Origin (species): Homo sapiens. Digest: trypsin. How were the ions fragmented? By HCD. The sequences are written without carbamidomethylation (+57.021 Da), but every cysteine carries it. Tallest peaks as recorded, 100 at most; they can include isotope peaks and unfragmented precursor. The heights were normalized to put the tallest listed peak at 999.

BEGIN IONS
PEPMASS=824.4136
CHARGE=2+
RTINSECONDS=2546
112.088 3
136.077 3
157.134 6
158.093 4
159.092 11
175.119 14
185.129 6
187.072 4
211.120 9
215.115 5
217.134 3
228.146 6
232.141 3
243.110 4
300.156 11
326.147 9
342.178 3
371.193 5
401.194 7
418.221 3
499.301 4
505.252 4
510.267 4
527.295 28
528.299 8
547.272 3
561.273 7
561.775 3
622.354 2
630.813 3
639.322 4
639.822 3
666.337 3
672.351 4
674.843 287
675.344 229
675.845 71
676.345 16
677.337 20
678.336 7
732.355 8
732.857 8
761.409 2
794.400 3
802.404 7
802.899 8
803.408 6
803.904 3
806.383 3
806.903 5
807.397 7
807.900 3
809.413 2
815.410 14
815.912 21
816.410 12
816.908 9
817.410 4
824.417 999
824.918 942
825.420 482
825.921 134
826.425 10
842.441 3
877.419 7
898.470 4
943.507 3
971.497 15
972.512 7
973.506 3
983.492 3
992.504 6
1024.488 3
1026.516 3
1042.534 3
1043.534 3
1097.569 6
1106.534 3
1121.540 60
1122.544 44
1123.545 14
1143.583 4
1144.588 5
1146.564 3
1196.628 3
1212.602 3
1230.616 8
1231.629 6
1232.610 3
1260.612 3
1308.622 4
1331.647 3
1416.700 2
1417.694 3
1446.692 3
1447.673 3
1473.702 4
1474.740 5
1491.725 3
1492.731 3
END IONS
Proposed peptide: ALDARPFAEATSWGR
How sure: 0.99
Mods: none
Theoretical neutral mass: 1646.8165 Da
Mass error: -2.3 ppm
Share of listed intensity explained: 96%
Bond coverage: 13 of 14
Protein match: Interleukin-17 receptor E (IL17RE, Q8NFR9)
Species: Homo sapiens
Measured neutral mass: 1646.813 Da
Matched peaks: 112.088 -> immonium R-NH3, 157.134 -> a2, 158.093 -> y1-NH3, 159.092 -> immonium W, 175.119 -> y1, 185.129 -> b2, 187.072 -> int(DA), 215.115 -> y2-NH3, 228.146 -> int(AR), 232.141 -> y2, 300.156 -> b3, 371.193 -> b4, 401.194 -> y3-NH3, 418.221 -> y3, 499.301 -> a5, 505.252 -> y4, 510.267 -> b5-NH3, 527.295 -> b5, 528.299 -> b5+i, 561.273 -> y10²⁺, 561.775 -> y10²⁺+i, 630.813 -> y11-NH3²⁺, 639.322 -> y11²⁺, 639.822 -> y11²⁺+i, 674.843 -> y12²⁺, 675.344 -> y12²⁺+i, 675.845 -> y12²⁺+2i, 676.345 -> y12²⁺+3i, 677.337 -> y6, 678.336 -> y6+i, 732.355 -> y13²⁺, 732.857 -> y13²⁺+i, 806.383 -> y7, 815.410 -> parent-H2O²⁺, 815.912 -> parent-NH3²⁺, 816.410 -> parent-NH3²⁺+i, 816.908 -> parent-NH3²⁺+2i, 817.410 -> parent-NH3²⁺+3i, 824.417 -> parent²⁺, 824.918 -> parent²⁺+i, 825.420 -> parent²⁺+2i, 825.921 -> parent²⁺+3i, 877.419 -> y8, 943.507 -> a9, 971.497 -> b9, 1024.488 -> y9, 1042.534 -> b10, 1043.534 -> b10+i, 1121.540 -> y10, 1122.544 -> y10+i, 1123.545 -> y10+2i, 1143.583 -> b11, 1144.588 -> b11+i, 1212.602 -> b12-H2O, 1230.616 -> b12, 1231.629 -> b12+i, 1260.612 -> y11-NH3, 1331.647 -> y12-NH3, 1416.700 -> b13, 1417.694 -> b13+i, 1446.692 -> y13-NH3